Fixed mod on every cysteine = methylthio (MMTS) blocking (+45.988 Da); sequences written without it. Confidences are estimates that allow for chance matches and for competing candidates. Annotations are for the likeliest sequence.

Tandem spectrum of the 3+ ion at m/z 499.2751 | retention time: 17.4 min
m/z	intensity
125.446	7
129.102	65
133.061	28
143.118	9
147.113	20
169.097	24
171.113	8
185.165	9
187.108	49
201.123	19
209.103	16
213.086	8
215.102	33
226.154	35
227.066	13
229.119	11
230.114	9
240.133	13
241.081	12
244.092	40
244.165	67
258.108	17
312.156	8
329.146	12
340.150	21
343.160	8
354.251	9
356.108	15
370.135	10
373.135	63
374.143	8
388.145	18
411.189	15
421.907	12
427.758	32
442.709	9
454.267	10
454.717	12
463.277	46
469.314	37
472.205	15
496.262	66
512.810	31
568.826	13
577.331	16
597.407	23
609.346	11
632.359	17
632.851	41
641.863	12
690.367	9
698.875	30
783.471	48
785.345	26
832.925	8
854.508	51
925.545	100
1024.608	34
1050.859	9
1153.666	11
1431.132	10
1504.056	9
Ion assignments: 129.102 = y1-H2O, 143.118 = int VA-CO, 147.113 = y1, 171.113 = int VA, 187.108 = a2, 201.123 = int EV-CO, 215.102 = b2, 226.154 = y2-H2O, 229.119 = int EV, 230.114 = int QE-CO, 244.092 = int DQ, 244.165 = y2, 258.108 = int QE, 329.146 = int AAGE, 343.160 = b3, 354.251 = y3-H2O, 373.135 = int DQE, 427.758 = y8^2, 454.267 = y9-H2O^2, 463.277 = y9^2, 469.314 = y4, 472.205 = b4, 512.810 = y10^2, 577.331 = y11^2, 597.407 = y5, 632.359 = y12-H2O^2, 632.851 = y12-NH3^2, 690.367 = y13-NH3^2, 698.875 = y13^2, 783.471 = y7, 854.508 = y8, 925.545 = y9, 1024.608 = y10, 1153.666 = y11
First choice: VDQEVAAGEKPKPK (99%)
PTMs: none
Chemical formula: C65H110N18O22
Monoisotopic mass: 1494.8042 Da
Matched intensity: 71%
Backbone bonds with an ion: 11 of 13
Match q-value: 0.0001
Observed mass: 1494.803 Da
Residues the ladder does not order: G8-E9, P11-K12

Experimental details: Material from Marchantia polymorpha was analysed. The protein sample was treated with trypsin for digestion. Mass spectrometer Orbitrap Exploris 480, fragmentation HCD.